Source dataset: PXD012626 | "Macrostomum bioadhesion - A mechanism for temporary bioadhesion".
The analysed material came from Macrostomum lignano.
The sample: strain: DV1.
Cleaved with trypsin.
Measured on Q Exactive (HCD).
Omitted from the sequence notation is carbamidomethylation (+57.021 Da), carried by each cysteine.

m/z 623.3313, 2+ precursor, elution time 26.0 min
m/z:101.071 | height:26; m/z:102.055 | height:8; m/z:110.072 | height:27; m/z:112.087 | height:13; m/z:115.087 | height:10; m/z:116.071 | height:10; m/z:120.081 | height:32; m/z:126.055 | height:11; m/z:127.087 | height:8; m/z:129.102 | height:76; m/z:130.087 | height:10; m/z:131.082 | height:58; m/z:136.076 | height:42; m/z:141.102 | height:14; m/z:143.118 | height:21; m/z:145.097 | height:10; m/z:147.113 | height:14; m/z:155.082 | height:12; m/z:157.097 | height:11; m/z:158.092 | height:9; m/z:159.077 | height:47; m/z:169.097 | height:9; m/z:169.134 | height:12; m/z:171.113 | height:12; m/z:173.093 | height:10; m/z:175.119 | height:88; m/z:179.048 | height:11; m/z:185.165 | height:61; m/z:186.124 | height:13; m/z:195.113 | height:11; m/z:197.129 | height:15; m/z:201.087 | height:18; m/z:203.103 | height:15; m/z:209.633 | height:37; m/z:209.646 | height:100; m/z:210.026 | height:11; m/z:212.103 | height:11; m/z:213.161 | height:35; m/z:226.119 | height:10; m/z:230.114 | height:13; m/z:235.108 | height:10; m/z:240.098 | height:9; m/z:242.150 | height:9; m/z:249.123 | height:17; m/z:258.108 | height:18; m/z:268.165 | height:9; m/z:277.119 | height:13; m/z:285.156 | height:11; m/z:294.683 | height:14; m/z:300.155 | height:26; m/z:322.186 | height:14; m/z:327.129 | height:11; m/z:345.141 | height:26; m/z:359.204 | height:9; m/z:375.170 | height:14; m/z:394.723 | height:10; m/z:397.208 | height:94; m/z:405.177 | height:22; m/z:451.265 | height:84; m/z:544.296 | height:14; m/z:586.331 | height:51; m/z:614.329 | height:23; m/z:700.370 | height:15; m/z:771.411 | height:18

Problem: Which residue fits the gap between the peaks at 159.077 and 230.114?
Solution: A residue mass of 71.037, that of alanine (A), matches the observed gap of 71.037.

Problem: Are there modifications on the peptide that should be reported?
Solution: No, none to report.

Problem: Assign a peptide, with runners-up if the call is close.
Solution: {"SAADLAESGLRR": "99%"}

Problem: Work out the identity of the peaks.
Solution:
imm E: 102.06
imm R-17: 112.09
a2: 131.08
y1-17: 158.09
b2: 159.08
y1: 175.12
b3-18: 212.10
b3: 230.11
AAD internal: 258.11
ADL internal: 300.16
b4-18: 327.13
b4: 345.14
y6^2+: 359.20
y7^2+: 394.72
y8^2+: 451.27
y10^2+: 544.30
precursor-18^2+: 614.33
y6-17: 700.37
y7-17: 771.41

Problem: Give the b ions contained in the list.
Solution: b2, b3 and b4.

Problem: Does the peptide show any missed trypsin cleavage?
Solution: The number of missed sites is 1: after R11.

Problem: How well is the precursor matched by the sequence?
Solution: Against the calculated m/z of 623.3309, the error is +0.6 ppm.